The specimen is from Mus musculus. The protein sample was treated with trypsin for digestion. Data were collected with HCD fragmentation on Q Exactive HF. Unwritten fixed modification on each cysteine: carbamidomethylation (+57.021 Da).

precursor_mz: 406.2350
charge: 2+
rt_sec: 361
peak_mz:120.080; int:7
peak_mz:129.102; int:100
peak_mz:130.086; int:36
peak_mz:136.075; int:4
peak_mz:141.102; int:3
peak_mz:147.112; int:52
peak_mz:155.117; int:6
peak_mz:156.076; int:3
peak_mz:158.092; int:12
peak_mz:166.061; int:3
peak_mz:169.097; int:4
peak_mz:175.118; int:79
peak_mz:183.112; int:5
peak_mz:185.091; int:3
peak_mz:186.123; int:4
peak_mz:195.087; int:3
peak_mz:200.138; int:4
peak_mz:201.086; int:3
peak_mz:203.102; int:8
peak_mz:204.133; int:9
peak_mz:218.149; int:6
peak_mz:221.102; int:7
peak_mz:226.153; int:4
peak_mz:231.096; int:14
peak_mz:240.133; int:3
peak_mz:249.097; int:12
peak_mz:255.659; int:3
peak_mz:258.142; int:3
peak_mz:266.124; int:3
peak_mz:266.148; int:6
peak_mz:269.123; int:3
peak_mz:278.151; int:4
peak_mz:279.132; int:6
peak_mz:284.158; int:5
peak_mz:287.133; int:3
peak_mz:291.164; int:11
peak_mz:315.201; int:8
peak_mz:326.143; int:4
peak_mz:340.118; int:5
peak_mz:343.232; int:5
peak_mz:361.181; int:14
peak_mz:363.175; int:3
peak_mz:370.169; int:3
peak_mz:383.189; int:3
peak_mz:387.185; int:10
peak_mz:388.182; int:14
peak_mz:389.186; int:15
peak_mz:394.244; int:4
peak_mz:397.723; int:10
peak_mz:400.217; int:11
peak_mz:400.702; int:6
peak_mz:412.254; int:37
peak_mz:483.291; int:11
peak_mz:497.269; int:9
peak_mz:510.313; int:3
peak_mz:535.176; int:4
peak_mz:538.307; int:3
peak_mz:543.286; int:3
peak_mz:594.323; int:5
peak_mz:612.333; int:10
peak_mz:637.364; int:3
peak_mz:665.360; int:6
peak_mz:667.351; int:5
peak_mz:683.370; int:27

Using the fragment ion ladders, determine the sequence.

The precursor is at m/z 406.2350, its charge is 2+, and its neutral mass is 810.455 Da.

Series: y; read from: C-terminus; start: water plus a proton (19.018):
y1 147.112: +128.094 = K
y2 218.149: +71.037 = A
y3 315.201: +97.052 = P
y4 412.254: +97.053 = P
y5 483.291: +71.037 = A
y6 612.333: +129.042 = E
y7 683.370: +71.037 = A
What is left from the last y ion to MH+: 128.09 = K

b-ion series, N-terminus onward, starting at 1.007 (a proton):
b2 200.138: +199.131 = a gap that could be A + K
b4 400.217: +200.079 = a gap that could be A + E
b5 497.269: +97.052 = P
b6 594.323: +97.054 = P
b7 665.360: +71.037 = A
Whole peptide (MH+, less water) minus the last b ion: 128.09 = K

Calculated mass 810.460 Da; matched peptide KAEAPPAK.

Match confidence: 99%
Marked peaks: {"y1 +K": 147.112, "y2 +A": 218.149, "y3 +P": 315.201, "y4 +P": 412.254, "y5 +A": 483.291, "y6 +E": 612.333, "y7 +A": 683.370, "b2 +KA": 200.138, "b4 +EA": 400.217, "b5 +P": 497.269, "b6 +P": 594.323, "b7 +A": 665.360, "y1-H2O": 129.102, "y1-NH3": 130.086, "y4-H2O": 394.244, "b2-NH3": 183.112, "b4-NH3": 383.189, "b5-H2O++": 240.133, "a7": 637.364, "parent-NH3++": 397.723, "int. APP": 266.148}